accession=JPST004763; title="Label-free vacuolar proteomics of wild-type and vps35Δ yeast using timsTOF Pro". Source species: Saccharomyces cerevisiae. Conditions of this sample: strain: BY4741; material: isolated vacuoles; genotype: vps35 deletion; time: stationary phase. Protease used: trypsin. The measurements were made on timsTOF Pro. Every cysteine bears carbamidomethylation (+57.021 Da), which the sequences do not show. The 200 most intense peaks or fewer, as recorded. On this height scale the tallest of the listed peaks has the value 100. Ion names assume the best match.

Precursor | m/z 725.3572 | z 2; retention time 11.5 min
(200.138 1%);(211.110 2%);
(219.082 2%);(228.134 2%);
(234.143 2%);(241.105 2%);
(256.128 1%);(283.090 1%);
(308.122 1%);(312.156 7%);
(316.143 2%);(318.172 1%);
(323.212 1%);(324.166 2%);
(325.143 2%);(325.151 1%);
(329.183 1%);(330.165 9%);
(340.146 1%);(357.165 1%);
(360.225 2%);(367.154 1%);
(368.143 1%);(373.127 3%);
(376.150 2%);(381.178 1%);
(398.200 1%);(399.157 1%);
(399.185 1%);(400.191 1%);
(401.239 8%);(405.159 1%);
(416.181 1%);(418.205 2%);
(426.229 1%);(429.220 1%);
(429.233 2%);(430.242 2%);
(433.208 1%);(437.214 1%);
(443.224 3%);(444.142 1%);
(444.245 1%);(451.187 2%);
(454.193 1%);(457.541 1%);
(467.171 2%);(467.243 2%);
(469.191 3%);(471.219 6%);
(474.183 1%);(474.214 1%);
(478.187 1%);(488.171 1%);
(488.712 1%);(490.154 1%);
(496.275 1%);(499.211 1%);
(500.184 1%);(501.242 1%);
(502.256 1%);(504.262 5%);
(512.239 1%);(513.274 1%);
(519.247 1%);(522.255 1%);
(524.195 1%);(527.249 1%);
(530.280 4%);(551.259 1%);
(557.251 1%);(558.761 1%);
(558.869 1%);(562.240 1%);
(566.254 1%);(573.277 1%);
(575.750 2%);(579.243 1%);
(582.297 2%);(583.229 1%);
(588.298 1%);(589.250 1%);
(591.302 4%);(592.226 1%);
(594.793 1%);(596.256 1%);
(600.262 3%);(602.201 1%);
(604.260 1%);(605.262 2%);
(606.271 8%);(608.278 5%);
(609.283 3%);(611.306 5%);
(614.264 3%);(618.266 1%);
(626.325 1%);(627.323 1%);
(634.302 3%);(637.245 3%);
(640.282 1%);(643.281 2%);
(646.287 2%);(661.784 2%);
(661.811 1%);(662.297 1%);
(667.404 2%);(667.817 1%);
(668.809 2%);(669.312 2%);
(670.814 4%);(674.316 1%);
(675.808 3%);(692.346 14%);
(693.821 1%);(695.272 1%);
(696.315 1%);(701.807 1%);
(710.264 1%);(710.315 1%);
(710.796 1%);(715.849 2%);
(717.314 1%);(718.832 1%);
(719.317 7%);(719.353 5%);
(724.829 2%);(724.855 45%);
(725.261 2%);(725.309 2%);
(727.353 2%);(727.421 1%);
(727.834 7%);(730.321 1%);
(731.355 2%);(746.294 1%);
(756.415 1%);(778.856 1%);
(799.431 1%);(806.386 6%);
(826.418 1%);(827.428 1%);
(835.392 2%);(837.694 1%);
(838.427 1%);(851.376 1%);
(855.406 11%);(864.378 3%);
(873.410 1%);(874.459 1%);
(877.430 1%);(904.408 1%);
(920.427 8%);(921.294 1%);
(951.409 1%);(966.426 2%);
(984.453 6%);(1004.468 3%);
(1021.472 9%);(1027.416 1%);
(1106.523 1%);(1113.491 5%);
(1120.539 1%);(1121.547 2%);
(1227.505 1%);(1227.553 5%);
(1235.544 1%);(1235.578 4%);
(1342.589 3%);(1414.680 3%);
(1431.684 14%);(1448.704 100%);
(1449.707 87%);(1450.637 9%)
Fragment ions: 606.271 y5, 719.353 y6 +L, 806.386 y7 +S, 920.427 y8 +N, 1021.472 y9 +T, 1120.539 y10 +V, 1235.578 y11 +D, 668.809 y12 2+ +T, 330.165 b3 +LTD, 429.233 b4 +V, 530.280 b5 +T, 731.355 b7 +NS, 589.250 y5-NH3, 312.156 b3-H2O, 826.418 b8-H2O, 401.239 a4, 1449.707 prec, 669.312 y12 2+ isotope
Sequence: LTDVTNSLSNEEK
Posterior probability: 0.99
Mods: none; Backbone bonds with an ion: 8 of 12; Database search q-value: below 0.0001; Source protein: Mediator of RNA polymerase II transcription subunit 15 (GAL11, P19659); Taxon: Saccharomyces cerevisiae; Neutral mass: 1448.700 Da; Residues whose order the peaks leave open: S9-K13